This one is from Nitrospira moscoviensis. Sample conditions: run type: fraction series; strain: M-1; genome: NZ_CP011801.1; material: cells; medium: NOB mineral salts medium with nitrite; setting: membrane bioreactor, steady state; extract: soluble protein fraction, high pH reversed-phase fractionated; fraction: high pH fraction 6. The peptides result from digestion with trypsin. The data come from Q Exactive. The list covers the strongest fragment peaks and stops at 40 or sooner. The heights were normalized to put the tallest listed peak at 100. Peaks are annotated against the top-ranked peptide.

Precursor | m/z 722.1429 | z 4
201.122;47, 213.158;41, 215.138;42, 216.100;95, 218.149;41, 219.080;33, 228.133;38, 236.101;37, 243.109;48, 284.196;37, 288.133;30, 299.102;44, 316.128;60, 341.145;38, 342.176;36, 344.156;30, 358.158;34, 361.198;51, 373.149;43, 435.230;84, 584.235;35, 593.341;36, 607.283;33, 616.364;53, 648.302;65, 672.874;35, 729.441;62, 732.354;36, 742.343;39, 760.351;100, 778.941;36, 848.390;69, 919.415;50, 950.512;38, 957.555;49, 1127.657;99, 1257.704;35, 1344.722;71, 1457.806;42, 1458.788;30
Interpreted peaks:
1257.704: y11
1344.722: y12 +S
672.874: y12^2+
1457.806: y13 +I
778.941: y14^2+ +V
950.512: y18^2+
219.080: b2 +AM(+15.99)
760.351: b7
742.343: b7-H2O
732.354: a7
243.109: internal-GGQ
284.196: internal-LGI
342.176: internal-GGQV
344.156: internal-TGGQ
358.158: internal-LED
Possible sequences: {"AM(+15.99)LEDIAILTGGQVISEDLGIKLENVK": "90%"}
Modifications: oxidation on M2
Calculated monoisotopic mass: 2884.5467 Da
Precursor mass error: -1.5 ppm
Intensity explained: 34%
Protein's organism: Nitrospira moscoviensis